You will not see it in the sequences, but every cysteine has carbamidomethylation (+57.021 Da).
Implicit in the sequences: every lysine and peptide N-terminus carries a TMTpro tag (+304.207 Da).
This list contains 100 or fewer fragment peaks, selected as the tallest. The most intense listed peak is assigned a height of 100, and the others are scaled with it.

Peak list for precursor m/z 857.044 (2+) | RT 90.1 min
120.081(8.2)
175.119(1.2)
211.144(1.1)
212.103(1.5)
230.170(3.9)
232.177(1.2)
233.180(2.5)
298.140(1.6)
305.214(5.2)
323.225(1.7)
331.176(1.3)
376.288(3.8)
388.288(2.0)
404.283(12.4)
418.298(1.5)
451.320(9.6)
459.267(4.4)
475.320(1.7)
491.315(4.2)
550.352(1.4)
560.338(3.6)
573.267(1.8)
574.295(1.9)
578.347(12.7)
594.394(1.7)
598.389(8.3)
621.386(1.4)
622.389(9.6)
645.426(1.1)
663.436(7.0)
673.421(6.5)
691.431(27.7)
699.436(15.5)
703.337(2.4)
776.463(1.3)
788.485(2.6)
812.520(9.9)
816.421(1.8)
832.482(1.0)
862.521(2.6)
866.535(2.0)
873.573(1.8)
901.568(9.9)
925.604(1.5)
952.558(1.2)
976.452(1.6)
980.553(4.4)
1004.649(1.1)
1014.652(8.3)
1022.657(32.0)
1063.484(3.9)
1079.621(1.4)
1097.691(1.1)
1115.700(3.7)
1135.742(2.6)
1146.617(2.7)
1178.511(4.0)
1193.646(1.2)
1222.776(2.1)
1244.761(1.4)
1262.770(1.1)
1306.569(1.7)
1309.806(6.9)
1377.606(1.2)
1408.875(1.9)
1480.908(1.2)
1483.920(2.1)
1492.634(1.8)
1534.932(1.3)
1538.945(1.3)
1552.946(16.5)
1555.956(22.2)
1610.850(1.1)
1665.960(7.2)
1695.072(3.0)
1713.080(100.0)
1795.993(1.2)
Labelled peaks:
- imm F, 120.08
- int(LP), 211.14
- intact tag, 305.21
- a1, 376.29
- b1, 404.28
- y1, 451.32
- b2, 491.32
- a3, 550.35
- b3-H2O, 560.34
- b3, 578.35
- y2, 598.39
- a4, 663.44
- b4-H2O, 673.42
- b4, 691.43
- y3, 699.44
- b5, 788.49
- y4, 812.52
- a6, 873.57
- b6, 901.57
- y5, 925.60
- y6-H2O, 1004.65
- b7, 1014.65
- y6, 1022.66
- b8-H2O, 1097.69
- b8, 1115.70
- y7, 1135.74
- y8, 1222.78
- b9-H2O, 1244.76
- b9, 1262.77
- y9, 1309.81
- precursor, 1713.08
Possible peptides:
1. VSSLPIITFK (prob. 0.99)
PTMs: only the fixed ones; Calculated mass: 1712.0733 Da; Precursor neutral mass: 1712.073 Da; Stretches of unproven order: none
Probable co-eluting peptide: LGFPGGFVDAQDSCLEDGLNR/3 at m/z 857.75, with y1 175.12, y4 459.27, b2 475.32, y5 574.30, b3 622.39, y6 703.34, b5 776.46, y7 816.42, y8 976.45, b7 980.55, y9 1063.48, b8 1079.62, y10 1178.51, y11 1306.57, y12 1377.61, y13 1492.63

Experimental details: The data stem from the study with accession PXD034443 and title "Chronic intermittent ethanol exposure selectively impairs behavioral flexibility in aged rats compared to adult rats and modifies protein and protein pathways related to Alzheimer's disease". Sample origin: Rattus norvegicus. Sample conditions: material: hippocampus; time: aged (70 weeks old at start); tmt mix: ethanol gavage and water gavage rats; fraction: 1. Digest: trypsin. Which instrument? Q Exactive HF.